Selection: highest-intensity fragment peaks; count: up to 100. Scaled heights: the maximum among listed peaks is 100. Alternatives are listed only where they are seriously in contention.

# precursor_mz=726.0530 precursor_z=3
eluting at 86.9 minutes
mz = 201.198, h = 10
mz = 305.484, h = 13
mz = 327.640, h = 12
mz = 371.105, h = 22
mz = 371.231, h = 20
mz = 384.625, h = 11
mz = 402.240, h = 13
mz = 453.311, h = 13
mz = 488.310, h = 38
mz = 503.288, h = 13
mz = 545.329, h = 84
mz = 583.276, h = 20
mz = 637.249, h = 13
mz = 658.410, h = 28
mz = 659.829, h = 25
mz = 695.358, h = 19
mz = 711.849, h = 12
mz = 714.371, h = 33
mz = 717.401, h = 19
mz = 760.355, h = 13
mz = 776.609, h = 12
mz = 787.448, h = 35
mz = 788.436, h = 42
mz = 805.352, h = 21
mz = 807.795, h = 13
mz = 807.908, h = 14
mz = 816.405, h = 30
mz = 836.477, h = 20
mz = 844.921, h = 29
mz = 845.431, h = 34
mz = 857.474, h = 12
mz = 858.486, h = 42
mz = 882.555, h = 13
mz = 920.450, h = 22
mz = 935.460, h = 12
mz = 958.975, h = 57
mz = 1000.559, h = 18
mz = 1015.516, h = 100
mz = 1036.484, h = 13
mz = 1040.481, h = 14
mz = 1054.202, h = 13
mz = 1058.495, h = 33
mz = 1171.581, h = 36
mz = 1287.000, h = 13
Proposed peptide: ESGDVLLSGAEIFAELGEVIK - 90%
PTMs: none
Calculated mass: 2175.1311 Da
Mass error: +2.8 ppm
Intensity explained: 43%
Bond coverage: 9 of 20
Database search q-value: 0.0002
From protein: Ketimine reductase mu-crystallin (CRYM, Q14894)
Position in protein: 257-277
Organism: Homo sapiens
Observed mass: 2175.137 Da
Order taken from the database: E1-L6, S8-E11, E18-K21
Interpreted peaks: 371.231 int. LLSG, 488.310 y4, 503.288 y9 2+, 545.329 y5, 583.276 b6-H2O, 658.410 y6, 714.371 b7, 787.448 y7, 788.436 y15 2+, 836.477 y16-NH3 2+, 858.486 y8, 1040.481 b11-H2O, 1058.495 b11, 1171.581 b12

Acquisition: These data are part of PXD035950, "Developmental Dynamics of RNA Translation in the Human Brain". The sample originates from Homo sapiens. Sample conditions: material: cerebral cortex; time: adult. Digestion of the proteins employed trypsin. Note that the data were acquired on LTQ Orbitrap Velos with CID fragmentation.